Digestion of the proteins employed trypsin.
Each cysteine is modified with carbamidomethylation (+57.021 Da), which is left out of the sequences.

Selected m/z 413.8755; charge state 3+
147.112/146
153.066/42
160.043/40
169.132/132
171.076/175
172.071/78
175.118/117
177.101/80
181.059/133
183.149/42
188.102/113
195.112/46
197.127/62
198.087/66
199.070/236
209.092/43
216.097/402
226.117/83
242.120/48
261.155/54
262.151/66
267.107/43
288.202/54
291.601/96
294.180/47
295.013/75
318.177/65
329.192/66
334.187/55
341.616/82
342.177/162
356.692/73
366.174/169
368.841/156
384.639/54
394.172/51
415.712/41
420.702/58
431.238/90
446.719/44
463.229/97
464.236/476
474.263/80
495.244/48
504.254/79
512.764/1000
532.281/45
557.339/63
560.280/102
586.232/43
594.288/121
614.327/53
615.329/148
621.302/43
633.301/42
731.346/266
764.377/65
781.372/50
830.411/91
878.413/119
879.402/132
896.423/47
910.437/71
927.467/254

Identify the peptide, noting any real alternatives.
{"TNPPVHEFGNK": "99%"}

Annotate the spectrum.
147.11 [y1+]; 169.13 [PV-CO internal]; 172.07 [GN internal]; 188.10 [a2+]; 195.11 [PP internal]; 197.13 [PV internal]; 198.09 [b2-H2O+]; 199.07 [b2-NH3+]; 216.10 [b2+]; 261.16 [y2+]; 267.11 [HE internal]; 294.18 [PPV internal]; 318.18 [y3+]; 334.19 [PVH internal]; 342.18 [y9+++]; 366.17 [y6++]; 415.71 [y7++]; 431.24 [PPVH internal]; 463.23 [PVHE internal]; 464.24 [y8++]; 504.25 [y9-NH3++]; 512.76 [y9++]; 560.28 [PPVHE internal]; 594.29 [y5+]; 731.35 [y6+]; 830.41 [y7+]; 910.44 [y8-NH3+]; 927.47 [y8+]